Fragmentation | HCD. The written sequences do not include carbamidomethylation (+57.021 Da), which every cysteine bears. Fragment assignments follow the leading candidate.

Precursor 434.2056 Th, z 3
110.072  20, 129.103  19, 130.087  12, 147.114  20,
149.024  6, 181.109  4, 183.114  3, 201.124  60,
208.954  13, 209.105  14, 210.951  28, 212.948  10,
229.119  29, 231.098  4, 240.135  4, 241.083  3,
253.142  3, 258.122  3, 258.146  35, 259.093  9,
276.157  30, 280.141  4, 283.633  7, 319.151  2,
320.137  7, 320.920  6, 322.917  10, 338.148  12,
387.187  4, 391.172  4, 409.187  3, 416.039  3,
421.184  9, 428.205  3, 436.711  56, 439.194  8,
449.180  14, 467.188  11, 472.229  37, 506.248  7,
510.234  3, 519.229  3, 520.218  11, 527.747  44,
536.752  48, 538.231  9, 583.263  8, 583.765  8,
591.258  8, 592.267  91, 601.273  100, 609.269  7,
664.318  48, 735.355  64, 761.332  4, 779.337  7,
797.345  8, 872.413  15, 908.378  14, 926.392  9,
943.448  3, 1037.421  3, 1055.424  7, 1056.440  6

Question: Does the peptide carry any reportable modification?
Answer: No, none to report.

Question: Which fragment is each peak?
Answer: 110.072 immonium H; 129.103 y1-H2O; 130.087 y1-NH3; 147.114 y1; 181.109 int AH-CO; 201.124 a2; 209.105 int AH; 229.119 b2; 231.098 int TE; 241.083 int EE-H2O; 258.146 y2-H2O; 259.093 int EE; 276.157 y2; 280.141 int AHA; 283.633 b5 2+; 319.151 b6 2+; 320.137 int EAH-H2O; 338.148 int EAH; 387.187 y3-H2O; 409.187 int EAHA; 428.205 precursor-H2O 3+; 436.711 y8 2+; 467.188 int EEAH; 472.229 y9 2+; 506.248 y4; 527.747 y10-H2O 2+; 536.752 y10 2+; 592.267 y11-H2O 2+; 601.273 y11 2+; 664.318 y6; 735.355 y7; 872.413 y8; 943.448 y9

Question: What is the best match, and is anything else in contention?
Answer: VEEAHAASTEEK
Estimated confidence: confident
Other possibilities: none found

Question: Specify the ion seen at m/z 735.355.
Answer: m/z 735.355 is identified as y7, representing the last 7 residues (AASTEEK), charge 1+.

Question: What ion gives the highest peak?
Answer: m/z 601.273 is labelled y11 2+, which refers to the last 11 residues (EEAHAASTEEK), charge 2+.